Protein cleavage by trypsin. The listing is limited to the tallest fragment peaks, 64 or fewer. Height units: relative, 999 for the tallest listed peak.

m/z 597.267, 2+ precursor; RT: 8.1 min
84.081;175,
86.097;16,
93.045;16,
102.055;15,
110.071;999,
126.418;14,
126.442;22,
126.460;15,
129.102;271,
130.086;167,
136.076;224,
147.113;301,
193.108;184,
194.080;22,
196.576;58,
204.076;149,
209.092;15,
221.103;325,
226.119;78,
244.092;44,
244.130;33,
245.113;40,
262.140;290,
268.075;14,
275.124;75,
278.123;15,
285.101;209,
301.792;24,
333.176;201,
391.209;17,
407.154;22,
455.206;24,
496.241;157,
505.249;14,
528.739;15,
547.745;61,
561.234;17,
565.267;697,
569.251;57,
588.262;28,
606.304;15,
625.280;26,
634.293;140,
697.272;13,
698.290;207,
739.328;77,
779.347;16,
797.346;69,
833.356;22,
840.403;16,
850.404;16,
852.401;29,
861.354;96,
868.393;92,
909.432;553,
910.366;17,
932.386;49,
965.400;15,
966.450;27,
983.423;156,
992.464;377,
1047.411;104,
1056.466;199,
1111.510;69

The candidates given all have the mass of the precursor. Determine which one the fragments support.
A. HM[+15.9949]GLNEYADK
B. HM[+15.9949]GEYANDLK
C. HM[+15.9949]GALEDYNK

Select A (HM[+15.9949]GLNEYADK). How many b and y ions match? 17 for A, 7 for B and 7 for C.

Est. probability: 99%
Interpreted peaks:
84.081 immonium K-NH3
86.097 immonium L/I
102.055 immonium E
110.071 immonium H
129.102 y1-H2O
130.086 y1-NH3
136.076 immonium Y
147.113 y1
221.103 b2-CH4SO
244.092 internal NE
244.130 y2-H2O
245.113 y2-NH3
262.140 y2
278.123 b3-CH4SO
285.101 b2
333.176 y3
391.209 b4-CH4SO
407.154 internal NEY
455.206 b4
496.241 y4
505.249 b5-CH4SO
528.739 y9++
565.267 p-CH4SO++
569.251 b5
588.262 p-H2O++
625.280 y5
634.293 b6-CH4SO
698.290 b6
739.328 y6
833.356 a7
852.401 y7
861.354 b7
868.393 b8-CH4SO
909.432 y8
932.386 b8
983.423 b9-CH4SO
992.464 y9-CH4SO
1047.411 b9
1056.466 y9